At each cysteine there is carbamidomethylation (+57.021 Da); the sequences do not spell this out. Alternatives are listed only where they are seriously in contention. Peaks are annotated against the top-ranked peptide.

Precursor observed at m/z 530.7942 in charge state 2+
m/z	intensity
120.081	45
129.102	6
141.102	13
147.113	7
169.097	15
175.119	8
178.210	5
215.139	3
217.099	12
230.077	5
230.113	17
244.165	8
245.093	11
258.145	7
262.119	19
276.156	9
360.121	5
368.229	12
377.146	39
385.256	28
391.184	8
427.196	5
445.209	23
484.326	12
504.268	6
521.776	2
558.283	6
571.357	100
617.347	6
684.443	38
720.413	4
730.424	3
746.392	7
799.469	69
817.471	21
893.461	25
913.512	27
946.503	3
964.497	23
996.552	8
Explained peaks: y1+ +R (175.119) | y3+ +PI (385.256) | y4+ +V (484.326) | y5+ +S (571.357) | y6+ +I (684.443) | y7+ +D (799.469) | y8+ +N (913.512) | b2+ +FN (262.119) | b3+ +D (377.146) | y3-NH3+ (368.229) | b2-NH3+ (245.093) | b3-NH3+ (360.121) | ND internal (230.077) | immonium F (120.081)
Best candidate: FNDISVPIR
Assignment confidence: 99%
Elemental formula: C48H77N13O14 | Calculated monoisotopic mass: 1059.5713 Da | Precursor mass error: +2.4 ppm | Share of listed intensity explained: 63% | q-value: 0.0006 | Order not shown by the fragments: P7-I8

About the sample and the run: Species in the dataset: Spodoptera frugiperda and Trichoplusia ni. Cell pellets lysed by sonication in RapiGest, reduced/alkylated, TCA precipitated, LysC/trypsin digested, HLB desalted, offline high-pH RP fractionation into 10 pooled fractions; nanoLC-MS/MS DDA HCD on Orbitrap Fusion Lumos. The sample was digested using trypsin. Peaks come from MaxQuant's processed lists, in which most multiply charged fragments are given as 1+.